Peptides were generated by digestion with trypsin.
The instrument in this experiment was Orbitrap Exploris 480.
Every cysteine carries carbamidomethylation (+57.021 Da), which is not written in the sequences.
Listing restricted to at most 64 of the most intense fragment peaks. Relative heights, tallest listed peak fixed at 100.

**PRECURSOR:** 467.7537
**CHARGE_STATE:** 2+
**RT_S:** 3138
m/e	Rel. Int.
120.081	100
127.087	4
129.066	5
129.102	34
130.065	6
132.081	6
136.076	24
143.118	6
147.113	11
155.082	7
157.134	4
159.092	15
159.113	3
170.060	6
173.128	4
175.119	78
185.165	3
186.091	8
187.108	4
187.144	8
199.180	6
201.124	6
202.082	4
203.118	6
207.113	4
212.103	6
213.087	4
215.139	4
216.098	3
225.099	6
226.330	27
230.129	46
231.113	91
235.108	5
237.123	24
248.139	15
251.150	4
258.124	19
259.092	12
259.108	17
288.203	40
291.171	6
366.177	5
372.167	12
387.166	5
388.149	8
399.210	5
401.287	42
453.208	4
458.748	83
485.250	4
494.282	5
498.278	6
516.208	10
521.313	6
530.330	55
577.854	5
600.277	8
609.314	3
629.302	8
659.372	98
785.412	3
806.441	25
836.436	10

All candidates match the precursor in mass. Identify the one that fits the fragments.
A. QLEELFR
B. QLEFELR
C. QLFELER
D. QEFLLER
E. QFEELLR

QFEELLR, listed as E. Match counts for b and y ions: 2 for A, 3 for B, 2 for C, 3 for D and 6 for E.

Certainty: 99%
Fragment assignments: 175.119 y1; 288.203 y2; 401.287 y3; 530.330 y4; 659.372 y5; 806.441 y6; 258.124 b2-H2O; 259.108 b2-NH3; 387.166 b3-H2O; 388.149 b3-NH3; 516.208 b4-H2O; 248.139 a2; 458.748 parent-H2O^2+; 259.092 internal EE; 120.081 Imm-F